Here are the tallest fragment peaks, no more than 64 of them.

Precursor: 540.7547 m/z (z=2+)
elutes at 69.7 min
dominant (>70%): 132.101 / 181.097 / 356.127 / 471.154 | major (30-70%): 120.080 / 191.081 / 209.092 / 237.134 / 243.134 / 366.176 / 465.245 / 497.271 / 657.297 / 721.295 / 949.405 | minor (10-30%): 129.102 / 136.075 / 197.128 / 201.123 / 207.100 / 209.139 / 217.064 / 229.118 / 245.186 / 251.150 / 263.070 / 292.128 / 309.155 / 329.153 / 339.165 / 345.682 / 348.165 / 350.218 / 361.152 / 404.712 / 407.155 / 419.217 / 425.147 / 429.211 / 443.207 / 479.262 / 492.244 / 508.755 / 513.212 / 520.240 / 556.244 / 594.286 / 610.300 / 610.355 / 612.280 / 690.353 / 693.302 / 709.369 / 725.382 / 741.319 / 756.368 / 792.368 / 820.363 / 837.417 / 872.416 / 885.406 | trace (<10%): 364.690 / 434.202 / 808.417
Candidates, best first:
- (-17.03)-QPM(+15.99)DIHVEL	0.99
Formula: C47H73N11O16S
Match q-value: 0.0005
Protein's organism: Homo sapiens
Stretches of unproven order: Q1-P2
Ion assignments: 132.101: y_1, 181.097: a_2, 471.154: b_4, 356.127: b_3, 191.081: b_2-H2O, 366.176: internal DIH, 243.134: y_2-H2O, 497.271: y_4, 721.295: b_6, 209.092: b_2, 237.134: internal HV, 657.297: b_6-CH4SO, 465.245: internal DIHV, 949.405: b_8, 292.128: b_3-CH4SO, 820.363: b_7, 725.382: y_6, 885.406: b_8-CH4SO, 479.262: y_4-H2O, 263.070: internal M(+15.99)D, 229.118: internal DI, 251.150: internal IH, 209.139: internal HV-CO, 610.355: y_5, 513.212: internal M(+15.99)DIH, 872.416: y_7, 350.218: internal IHV, 520.240: b_5-CH4SO, 693.302: a_6, 756.368: b_7-CH4SO, 201.123: internal DI-CO, 792.368: a_7, 508.755: parent-CH4SO 2+, 407.155: b_4-CH4SO, 361.152: b_6 2+, 808.417: y_7-CH4SO

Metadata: Taxon: Homo sapiens. Protease digestion: not performed. Which instrument and fragmentation? Q Exactive and HCD.